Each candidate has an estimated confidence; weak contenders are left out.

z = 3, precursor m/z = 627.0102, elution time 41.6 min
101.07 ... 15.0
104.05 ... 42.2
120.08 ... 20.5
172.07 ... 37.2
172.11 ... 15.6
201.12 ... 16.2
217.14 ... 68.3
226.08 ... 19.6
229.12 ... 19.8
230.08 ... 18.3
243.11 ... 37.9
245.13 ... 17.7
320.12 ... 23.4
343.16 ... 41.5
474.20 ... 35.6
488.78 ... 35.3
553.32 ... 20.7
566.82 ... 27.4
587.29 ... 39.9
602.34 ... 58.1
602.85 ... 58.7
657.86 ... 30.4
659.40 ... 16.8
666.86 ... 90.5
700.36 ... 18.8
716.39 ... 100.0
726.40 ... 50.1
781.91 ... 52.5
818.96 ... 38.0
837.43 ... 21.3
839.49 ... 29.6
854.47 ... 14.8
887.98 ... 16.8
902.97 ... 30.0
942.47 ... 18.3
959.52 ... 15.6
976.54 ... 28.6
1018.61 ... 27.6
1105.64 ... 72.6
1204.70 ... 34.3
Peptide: NGAGFDIVSGGELFRVLK - 0.90
PTMs: none | Molecular formula: C85H135N23O25 | Calculated monoisotopic mass: 1877.9999 Da | Mass error: +4.7 ppm | Bonds covered: 6 of 17 | Protein match: Diaminopimelate decarboxylase (lysA, B2UQ22) | Species: Akkermansia muciniphila | Order not fixed by the main ion series: N1-G2, G4-D6, G10-K18
Peak annotations: 120.08 (immonium F); 172.07 (b2); 226.08 (b3-17); 243.11 (b3); 320.12 (int GFD); 553.32 (y10^2); 659.40 (y12^2); 818.96 (y15^2); 854.47 (y16^2); 1018.61 (y9); 1105.64 (y10); 1204.70 (y11)
Probably mixed in: MINDLINQMVEAGVHLGHQTRK/4 at m/z 626.83, with 245.13 (b2); 474.20 (b4); 587.29 (b5); 700.36 (b6); 726.40 (y6); 839.49 (y7); 942.47 (b8); 976.54 (y8)

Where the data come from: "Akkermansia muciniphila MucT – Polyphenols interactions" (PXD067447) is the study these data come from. The sample under study is from Akkermansia muciniphila ATCC BAA-835. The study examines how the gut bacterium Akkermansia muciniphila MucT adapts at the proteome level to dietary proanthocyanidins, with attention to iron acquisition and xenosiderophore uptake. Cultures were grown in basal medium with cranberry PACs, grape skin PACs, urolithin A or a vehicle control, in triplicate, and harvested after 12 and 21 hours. Sample conditions: strain: MucT (ATCC BAA-835); material: cells; medium: basal medium; treatment: vehicle control; time: 21 h. Digestion protease: trypsin. The instrument was Orbitrap Exploris 480, and the fragmentation method was HCD.